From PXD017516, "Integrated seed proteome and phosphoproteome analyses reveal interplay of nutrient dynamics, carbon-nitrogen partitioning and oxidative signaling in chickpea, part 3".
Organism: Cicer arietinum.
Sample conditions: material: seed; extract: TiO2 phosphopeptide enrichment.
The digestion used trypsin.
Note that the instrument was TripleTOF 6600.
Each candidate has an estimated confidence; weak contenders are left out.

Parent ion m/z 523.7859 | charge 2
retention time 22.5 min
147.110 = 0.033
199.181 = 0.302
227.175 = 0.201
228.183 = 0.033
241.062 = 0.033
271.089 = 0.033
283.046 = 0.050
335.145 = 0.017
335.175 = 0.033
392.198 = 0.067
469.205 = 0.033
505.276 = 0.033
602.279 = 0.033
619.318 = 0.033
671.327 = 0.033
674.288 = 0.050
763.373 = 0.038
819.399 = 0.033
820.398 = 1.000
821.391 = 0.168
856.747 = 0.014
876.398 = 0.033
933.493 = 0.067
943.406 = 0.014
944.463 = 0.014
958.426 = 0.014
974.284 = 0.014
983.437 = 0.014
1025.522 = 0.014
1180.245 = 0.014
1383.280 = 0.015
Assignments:
199.181: a(2)+
227.175: b(2)+
335.175: y(3)+
392.198: y(4)+
505.276: y(5)+
619.318: y(6)+
763.373: y(8)+
820.398: y(9)+
933.493: y(10)+
Possible identities:
1. LIGGSNIGGMK (99%)
Bonds covered: 7 of 10 | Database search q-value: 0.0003 | Protein match: Probable mannitol dehydrogenase (LOC101504284, A0A1S2YFB7) | Position in protein: 296-306 | Neutral mass: 1045.557 Da